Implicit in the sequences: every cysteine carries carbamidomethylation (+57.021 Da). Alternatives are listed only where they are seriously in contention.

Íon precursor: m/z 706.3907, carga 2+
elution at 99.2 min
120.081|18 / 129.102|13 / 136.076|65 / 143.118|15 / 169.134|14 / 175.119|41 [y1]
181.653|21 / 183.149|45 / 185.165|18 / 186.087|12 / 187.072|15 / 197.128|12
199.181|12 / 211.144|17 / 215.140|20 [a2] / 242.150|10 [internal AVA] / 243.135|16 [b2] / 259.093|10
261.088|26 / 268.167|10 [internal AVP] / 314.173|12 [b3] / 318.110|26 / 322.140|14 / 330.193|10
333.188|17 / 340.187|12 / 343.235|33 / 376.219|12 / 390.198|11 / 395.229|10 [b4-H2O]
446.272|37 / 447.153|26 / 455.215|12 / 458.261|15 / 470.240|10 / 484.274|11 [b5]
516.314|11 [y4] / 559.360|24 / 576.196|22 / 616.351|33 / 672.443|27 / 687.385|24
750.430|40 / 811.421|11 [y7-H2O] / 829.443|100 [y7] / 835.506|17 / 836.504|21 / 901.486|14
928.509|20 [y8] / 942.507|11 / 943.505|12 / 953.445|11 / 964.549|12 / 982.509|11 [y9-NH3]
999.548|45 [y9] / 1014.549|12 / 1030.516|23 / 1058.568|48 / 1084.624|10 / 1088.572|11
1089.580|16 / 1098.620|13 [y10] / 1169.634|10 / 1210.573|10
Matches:
- ELAVAVPSELLDR: confident
Elemental formula: C62H106N16O21
Monoisotopic mass: 1410.7718 Da
Error: -3.5 ppm
Cleavages seen: 7 of 12
Protein match: Hypothetical oxidoreductase (Rv3093c, O05772)
Protein positions: 262-274
Taxon: Mycobacterium tuberculosis
Residues whose order the peaks leave open: E1-L2, P7-E9, L10-D12
Likely also present: TGYFLELEDPVK [z=2] - b3 322.14, y3 343.24, y4 458.26, y9 1089.58

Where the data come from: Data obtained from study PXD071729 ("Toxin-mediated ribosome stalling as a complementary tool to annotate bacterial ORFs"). Biological source: Mycobacterium tuberculosis H37Rv. Proteolysis was carried out with trypsin. The mass spectrometer was Orbitrap Eclipse.